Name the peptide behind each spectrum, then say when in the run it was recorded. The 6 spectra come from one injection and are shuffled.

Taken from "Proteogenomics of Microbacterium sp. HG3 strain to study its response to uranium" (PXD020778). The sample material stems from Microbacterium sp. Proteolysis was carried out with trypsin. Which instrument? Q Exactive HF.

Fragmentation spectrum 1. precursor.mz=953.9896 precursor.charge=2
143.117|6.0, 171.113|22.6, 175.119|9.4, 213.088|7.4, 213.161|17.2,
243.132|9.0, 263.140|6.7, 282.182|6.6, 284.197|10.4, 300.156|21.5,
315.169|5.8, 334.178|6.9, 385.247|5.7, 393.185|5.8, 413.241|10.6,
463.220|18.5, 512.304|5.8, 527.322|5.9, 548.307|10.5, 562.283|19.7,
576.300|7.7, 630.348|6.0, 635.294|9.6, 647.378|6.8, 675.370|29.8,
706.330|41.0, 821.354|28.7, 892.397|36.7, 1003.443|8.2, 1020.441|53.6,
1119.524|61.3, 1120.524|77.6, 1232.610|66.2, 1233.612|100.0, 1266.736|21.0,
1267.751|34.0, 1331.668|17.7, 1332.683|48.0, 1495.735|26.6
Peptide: LGLEYVIVQADAGAMGGSR
Confidence: 99%
Competing matches: -
Explained peaks: [(143.117, "a2"), (171.113, "b2"), (175.119, "y1"), (213.161, "VI internal"), (243.132, "LE internal"), (263.140, "YV internal"), (284.197, "b3"), (300.156, "GLE internal"), (385.247, "a4"), (413.241, "b4"), (463.220, "GLEY internal"), (548.307, "a5"), (576.300, "b5"), (635.294, "y7"), (647.378, "a6"), (675.370, "b6"), (706.330, "y8"), (821.354, "y9"), (892.397, "y10"), (1003.443, "y11-NH3"), (1020.441, "y11"), (1119.524, "y12"), (1120.524, "y12 M+1"), (1232.610, "y13"), (1233.612, "y13 M+1"), (1331.668, "y14")]
Retention time: 92.1 min

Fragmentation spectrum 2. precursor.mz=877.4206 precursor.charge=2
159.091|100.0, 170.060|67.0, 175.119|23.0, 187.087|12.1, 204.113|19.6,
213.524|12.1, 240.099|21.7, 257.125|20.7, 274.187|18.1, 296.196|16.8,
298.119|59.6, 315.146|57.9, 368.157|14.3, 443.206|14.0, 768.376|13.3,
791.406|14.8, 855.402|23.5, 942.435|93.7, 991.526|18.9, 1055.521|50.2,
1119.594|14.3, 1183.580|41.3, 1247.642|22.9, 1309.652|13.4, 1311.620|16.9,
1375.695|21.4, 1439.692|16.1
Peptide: WQQQQLSSFM[Oxidation]AEVR
Confidence: 99%
Competing matches: -
Explained peaks: [(159.091, "immonium W"), (175.119, "y1"), (257.125, "QQ internal"), (274.187, "y2"), (298.119, "b2-NH3"), (315.146, "b2"), (443.206, "b3"), (768.376, "y6"), (791.406, "y7-CH4SO"), (855.402, "y7"), (942.435, "y8"), (991.526, "y9-CH4SO"), (1055.521, "y9"), (1183.580, "y10"), (1247.642, "y11-CH4SO"), (1375.695, "y12-CH4SO"), (1439.692, "y12")]
Retention time: 60.5 min

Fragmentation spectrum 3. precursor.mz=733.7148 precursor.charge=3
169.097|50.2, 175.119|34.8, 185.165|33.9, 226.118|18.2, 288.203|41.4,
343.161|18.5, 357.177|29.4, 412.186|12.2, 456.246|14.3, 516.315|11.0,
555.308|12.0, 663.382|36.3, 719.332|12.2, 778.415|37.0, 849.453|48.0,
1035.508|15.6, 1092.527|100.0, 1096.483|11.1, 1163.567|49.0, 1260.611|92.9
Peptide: IENVVIDGVPAGGEADFVELR
Confidence: 99%
Competing matches: -
Explained peaks: [(169.097, "PA internal"), (175.119, "y1"), (226.118, "PAG internal"), (288.203, "y2"), (343.161, "ENV internal"), (357.177, "b3"), (412.186, "PAGGE internal"), (456.246, "b4"), (516.315, "y4"), (555.308, "b5"), (663.382, "y5"), (778.415, "y6"), (849.453, "y7"), (1035.508, "y9"), (1092.527, "y10"), (1163.567, "y11"), (1260.611, "y12")]
Retention time: 92.5 min

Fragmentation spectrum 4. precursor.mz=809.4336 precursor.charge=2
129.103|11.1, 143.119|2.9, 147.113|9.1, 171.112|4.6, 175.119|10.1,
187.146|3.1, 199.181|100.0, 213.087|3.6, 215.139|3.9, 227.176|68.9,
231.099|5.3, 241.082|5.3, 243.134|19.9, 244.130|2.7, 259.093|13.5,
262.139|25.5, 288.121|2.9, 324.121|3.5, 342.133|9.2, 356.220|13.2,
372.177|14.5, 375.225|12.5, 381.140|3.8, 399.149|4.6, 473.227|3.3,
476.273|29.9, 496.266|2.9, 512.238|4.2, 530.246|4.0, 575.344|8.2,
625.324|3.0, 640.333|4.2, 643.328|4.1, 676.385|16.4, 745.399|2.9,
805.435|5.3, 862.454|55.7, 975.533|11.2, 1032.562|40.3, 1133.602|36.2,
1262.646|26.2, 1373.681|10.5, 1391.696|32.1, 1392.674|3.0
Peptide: ILEETGLGETVTIDK
Confidence: 99%
Competing matches: -
Explained peaks: [(129.103, "y1-H2O"), (143.119, "GL-CO internal"), (147.113, "y1"), (171.112, "GL internal"), (187.146, "TI-CO internal"), (199.181, "a2"), (213.087, "ET-H2O internal"), (215.139, "TI internal"), (227.176, "b2"), (231.099, "ET internal"), (241.082, "EE-H2O internal"), (243.134, "LE internal"), (244.130, "y2-H2O"), (259.093, "EE internal"), (262.139, "y2"), (288.121, "ETG internal"), (356.220, "b3"), (372.177, "LEE internal"), (375.225, "y3"), (473.227, "LEET internal"), (476.273, "y4"), (575.344, "y5"), (625.324, "b6-H2O"), (643.328, "b6"), (676.385, "y6"), (805.435, "y7"), (862.454, "y8"), (975.533, "y9"), (1032.562, "y10"), (1133.602, "y11"), (1262.646, "y12"), (1373.681, "y13-H2O"), (1391.696, "y13")]
Retention time: 64.2 min

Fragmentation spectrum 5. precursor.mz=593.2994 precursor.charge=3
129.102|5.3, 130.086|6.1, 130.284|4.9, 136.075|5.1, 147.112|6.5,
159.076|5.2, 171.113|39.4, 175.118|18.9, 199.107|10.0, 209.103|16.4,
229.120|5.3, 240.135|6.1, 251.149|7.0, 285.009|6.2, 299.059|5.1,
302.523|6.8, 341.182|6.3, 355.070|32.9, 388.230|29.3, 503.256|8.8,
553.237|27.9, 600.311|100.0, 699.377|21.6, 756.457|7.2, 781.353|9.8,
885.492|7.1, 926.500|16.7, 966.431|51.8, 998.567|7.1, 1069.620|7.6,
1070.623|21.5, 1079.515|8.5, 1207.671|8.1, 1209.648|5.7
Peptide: HADGTAIDAGGLVPDVNR
Confidence: 99%
Competing matches: -
Explained peaks: [(159.076, "GT internal"), (171.113, "GL internal"), (175.118, "y1"), (209.103, "b2"), (229.120, "ID internal"), (341.182, "y6-H2O++"), (388.230, "y3"), (503.256, "y4"), (553.237, "b6"), (600.311, "y5"), (699.377, "y6"), (781.353, "b8"), (926.500, "y9"), (966.431, "b11"), (1079.515, "b12")]
Retention time: 51.5 min

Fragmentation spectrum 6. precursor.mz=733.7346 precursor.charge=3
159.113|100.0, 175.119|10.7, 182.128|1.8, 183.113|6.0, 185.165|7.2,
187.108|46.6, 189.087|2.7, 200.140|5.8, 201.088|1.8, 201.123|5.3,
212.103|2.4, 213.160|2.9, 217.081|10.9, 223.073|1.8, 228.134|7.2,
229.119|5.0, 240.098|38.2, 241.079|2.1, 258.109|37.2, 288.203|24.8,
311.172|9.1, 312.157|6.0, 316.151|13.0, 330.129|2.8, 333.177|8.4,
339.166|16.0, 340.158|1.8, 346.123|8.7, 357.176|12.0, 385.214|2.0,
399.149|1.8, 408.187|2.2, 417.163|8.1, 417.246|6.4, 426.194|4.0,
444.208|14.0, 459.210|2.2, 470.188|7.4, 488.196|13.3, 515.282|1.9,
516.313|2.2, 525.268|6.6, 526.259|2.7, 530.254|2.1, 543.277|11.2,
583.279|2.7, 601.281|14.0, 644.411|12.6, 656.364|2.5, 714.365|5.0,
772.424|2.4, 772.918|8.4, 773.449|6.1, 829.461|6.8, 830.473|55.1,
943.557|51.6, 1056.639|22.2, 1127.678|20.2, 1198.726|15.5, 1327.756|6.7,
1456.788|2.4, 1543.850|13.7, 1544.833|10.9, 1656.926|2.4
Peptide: SVEQVISEEAAIIGEKVELR
Confidence: 99%
Competing matches: -
Explained peaks: [(159.113, "a2"), (175.119, "y1"), (183.113, "IS-H2O internal"), (185.165, "VI-CO internal"), (187.108, "b2"), (189.087, "SE-CO internal"), (200.140, "QV-CO internal"), (201.088, "EA internal"), (201.123, "IS internal"), (213.160, "VI internal"), (217.081, "SE internal"), (228.134, "QV internal"), (229.119, "VE internal"), (240.098, "EQ-H2O internal"), (258.109, "EQ internal"), (288.203, "y2"), (316.151, "b3"), (330.129, "EEA internal"), (339.166, "VEQ-H2O internal"), (346.123, "SEE internal"), (357.176, "VEQ internal"), (417.163, "SEEA internal"), (417.246, "y3"), (426.194, "b4-H2O"), (444.208, "b4"), (459.210, "ISEE internal"), (515.282, "a5"), (516.313, "y4"), (525.268, "b5-H2O"), (543.277, "b5"), (644.411, "y5"), (656.364, "b6"), (772.424, "y14++"), (773.449, "y6"), (830.473, "y7"), (943.557, "y8"), (1056.639, "y9"), (1127.678, "y10"), (1198.726, "y11"), (1327.756, "y12"), (1456.788, "y13"), (1543.850, "y14"), (1656.926, "y15")]
Retention time: 104.8 min